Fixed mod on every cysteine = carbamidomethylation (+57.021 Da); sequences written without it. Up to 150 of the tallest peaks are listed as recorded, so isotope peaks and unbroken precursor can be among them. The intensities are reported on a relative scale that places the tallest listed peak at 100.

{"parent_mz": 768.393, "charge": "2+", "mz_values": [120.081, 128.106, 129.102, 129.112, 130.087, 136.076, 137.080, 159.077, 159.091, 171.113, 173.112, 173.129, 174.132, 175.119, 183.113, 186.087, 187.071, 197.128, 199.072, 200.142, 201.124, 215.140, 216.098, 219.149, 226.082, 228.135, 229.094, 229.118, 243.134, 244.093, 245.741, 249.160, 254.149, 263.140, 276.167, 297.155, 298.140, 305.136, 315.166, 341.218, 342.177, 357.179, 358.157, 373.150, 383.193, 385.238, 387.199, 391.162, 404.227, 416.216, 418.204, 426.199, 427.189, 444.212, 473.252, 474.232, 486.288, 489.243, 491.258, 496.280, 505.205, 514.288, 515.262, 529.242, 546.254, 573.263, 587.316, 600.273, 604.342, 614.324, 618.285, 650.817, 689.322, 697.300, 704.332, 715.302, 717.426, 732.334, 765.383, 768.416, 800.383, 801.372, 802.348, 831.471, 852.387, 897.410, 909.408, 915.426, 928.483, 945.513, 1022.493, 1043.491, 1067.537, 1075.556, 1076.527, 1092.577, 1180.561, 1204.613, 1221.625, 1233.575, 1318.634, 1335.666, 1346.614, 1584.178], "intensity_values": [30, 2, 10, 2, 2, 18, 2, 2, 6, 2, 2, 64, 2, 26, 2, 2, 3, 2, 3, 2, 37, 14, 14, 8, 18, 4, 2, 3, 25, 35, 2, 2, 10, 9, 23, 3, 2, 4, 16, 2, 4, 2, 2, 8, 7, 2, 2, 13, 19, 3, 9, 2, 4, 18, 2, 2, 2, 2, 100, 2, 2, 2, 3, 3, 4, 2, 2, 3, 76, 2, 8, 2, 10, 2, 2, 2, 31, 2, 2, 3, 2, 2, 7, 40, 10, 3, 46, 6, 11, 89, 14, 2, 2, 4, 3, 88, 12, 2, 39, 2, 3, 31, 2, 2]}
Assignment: SLNEFNNLLSQTR [0.99]
Modified residues: none | Protein: 26S proteasome regulatory subunit RPN2 (BJF96_g937, A0A2J8FT30) | Observed mass: 1534.771 Da | Order not shown by the fragments: S1-L2
Matched peaks: y4 491.258, y8 945.513, y9 1092.577, y5 604.342, a2 173.129, y7 831.471, y10 1221.625, b2 201.124, NE internal 244.093, y11 1335.666, y6 717.426, immonium F 120.081, y1 175.119, y2 276.167, y3 404.227, b4 444.212, NE-H2O internal 226.082, b3 315.166, SQ internal 216.098, NEF internal 391.162, y8-NH3 928.483, NEF-H2O internal 373.150, b8-NH3 915.426, NNL internal 342.177, y9-NH3 1075.556, LN internal 228.135, b3-H2O 297.155, a4 416.216, y11-NH3 1318.634, b4-H2O 426.199, b2-H2O 183.113, b5-H2O 573.263, y3-NH3 387.199, FNNL internal 489.243, NEFN internal 505.205, b3-NH3 298.140, y5-NH3 587.316, NLL internal 341.218, NN internal 229.094, a2 M+1 174.132, y4-NH3 474.232, LNE internal 357.179, immonium R 129.112

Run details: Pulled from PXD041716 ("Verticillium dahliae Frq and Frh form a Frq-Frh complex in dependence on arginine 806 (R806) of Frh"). The biological source of the sample is Verticillium dahliae JR2. Sample details: strain: JR2; material: mycelium; medium: simulated xylem medium; time: 2 days; extract: GFP pull-down eluate. Proteolytic enzyme: trypsin. Acquisition was done on Q Exactive HF. The peak lists were processed by MaxQuant, which moves fragments of known charge to their 1+ m/z.